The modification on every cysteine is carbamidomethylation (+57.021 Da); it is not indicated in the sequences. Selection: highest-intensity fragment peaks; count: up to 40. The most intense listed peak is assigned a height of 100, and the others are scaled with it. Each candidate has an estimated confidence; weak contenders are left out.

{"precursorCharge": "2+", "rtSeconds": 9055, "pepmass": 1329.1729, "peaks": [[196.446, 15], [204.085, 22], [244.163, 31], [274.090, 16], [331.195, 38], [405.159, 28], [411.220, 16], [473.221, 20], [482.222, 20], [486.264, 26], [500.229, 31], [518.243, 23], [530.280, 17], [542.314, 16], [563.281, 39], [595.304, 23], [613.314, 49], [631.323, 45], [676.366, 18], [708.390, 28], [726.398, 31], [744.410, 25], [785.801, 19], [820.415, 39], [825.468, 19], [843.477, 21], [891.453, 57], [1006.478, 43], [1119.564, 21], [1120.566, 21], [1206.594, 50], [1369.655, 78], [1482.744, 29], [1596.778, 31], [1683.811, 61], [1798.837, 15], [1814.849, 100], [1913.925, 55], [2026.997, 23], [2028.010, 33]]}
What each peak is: y2 +PK (244.163), y3 +S (331.195), y5 +TM (563.281), y6 +L (676.366), y8 +GS (820.415), y9 +A (891.453), y10 +D (1006.478), y11 +L (1119.564), y12 +S (1206.594), y13 +Y (1369.655), y14 +L (1482.744), y15 +N (1596.778), y16 +S (1683.811), y17 +M (1814.849), y18 +V (1913.925), y19 +L (2026.997), b4 (405.159), b5 +L (518.243), b6 +L (631.323), b7 +L (744.410), b8 +V (843.477), b5-H2O (500.229), b6-H2O (613.314), b7-H2O (726.398), b8-H2O (825.468), y11 iso1 (1120.566), y19 iso1 (2028.010)
Sequence: TTSDLLLVMSNLYSLDAGSLTMSPK
Reliability: 0.99
PTMs: none
Elemental formula: C115H193N27O40S2
Intensity explained: 80%
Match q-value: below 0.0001
Protein: UTP--glucose-1-phosphate uridylyltransferase (UGP2, A0A671TYX6)
Residues: 411-435
Order taken from the database: T1-D4, G18-S19, T21-M22, P24-K25

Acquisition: Material from Sparus aurata was analysed. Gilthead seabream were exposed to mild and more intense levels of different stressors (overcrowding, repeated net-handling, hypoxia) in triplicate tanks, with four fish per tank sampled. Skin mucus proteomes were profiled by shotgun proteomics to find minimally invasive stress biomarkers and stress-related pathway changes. Protease used: trypsin. The instrument used was Q Exactive.